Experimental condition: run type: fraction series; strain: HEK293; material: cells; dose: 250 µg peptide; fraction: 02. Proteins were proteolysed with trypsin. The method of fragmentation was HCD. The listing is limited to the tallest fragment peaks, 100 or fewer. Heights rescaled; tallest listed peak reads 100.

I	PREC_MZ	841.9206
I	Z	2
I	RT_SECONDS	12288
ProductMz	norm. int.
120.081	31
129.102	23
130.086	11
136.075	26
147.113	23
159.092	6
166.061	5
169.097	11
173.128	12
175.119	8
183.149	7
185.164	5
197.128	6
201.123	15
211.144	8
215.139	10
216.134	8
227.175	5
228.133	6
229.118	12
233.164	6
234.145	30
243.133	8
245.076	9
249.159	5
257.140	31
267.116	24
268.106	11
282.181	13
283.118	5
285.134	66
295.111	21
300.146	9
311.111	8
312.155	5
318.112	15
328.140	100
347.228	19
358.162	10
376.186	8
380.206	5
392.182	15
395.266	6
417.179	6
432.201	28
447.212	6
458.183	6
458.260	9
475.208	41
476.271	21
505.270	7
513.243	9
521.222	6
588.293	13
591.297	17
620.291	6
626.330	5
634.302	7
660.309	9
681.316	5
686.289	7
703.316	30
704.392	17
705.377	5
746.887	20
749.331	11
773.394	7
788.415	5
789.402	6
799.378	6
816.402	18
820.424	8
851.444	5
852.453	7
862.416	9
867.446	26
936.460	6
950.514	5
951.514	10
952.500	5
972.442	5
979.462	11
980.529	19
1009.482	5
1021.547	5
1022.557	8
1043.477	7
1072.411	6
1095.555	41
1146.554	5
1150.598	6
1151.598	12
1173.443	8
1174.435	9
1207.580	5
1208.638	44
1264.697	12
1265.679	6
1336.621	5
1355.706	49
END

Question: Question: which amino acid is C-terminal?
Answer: That is lysine (K).

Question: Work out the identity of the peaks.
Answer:
| m/z | ion |
|---|---|
| 147.113 | y1 +K |
| 234.145 | y2 +S |
| 347.228 | y3 +L |
| 476.271 | y4 +E |
| 591.297 | y5 +D |
| 867.446 | y7 +YL |
| 980.529 | y8 +I |
| 1095.555 | y9 +D |
| 1208.638 | y10 +I |
| 1355.706 | y11 +F |
| 746.887 | y12++ +H |
| 328.140 | b2 +(carb)-FH |
| 475.208 | b3 +F |
| 588.293 | b4 +I |
| 703.316 | b5 +D |
| 816.402 | b6 +I |
| 979.462 | b7 +Y |
| 1207.580 | b9 +LD |
| 1336.621 | b10 +E |
| 129.102 | y1-H2O |
| 130.086 | y1-NH3 |
| 216.134 | y2-H2O |
| 458.260 | y4-H2O |
| 300.146 | a2 |
| 447.212 | a3 |
| 173.128 | internal LS-CO |
| 201.123 | internal LS |
| 215.139 | internal EL-CO |
| 229.118 | internal ID |
| 243.133 | internal EL |
| 245.076 | internal DE |
| 257.140 | internal HF-CO |
| 285.134 | internal HF |
| 358.162 | internal LDE |
| 376.186 | internal FID |
| 392.182 | internal DIY |
| 513.243 | internal HFID |
| 521.222 | internal YLDE |
| 120.081 | F immonium |
| 136.075 | Y immonium |

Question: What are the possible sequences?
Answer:
#1 (carb)-FHFIDIYLDELSK	very strong, 99%

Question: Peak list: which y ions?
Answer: y1, y2, y3, y4, y5, y7, y8, y9, y10, y11 and y12.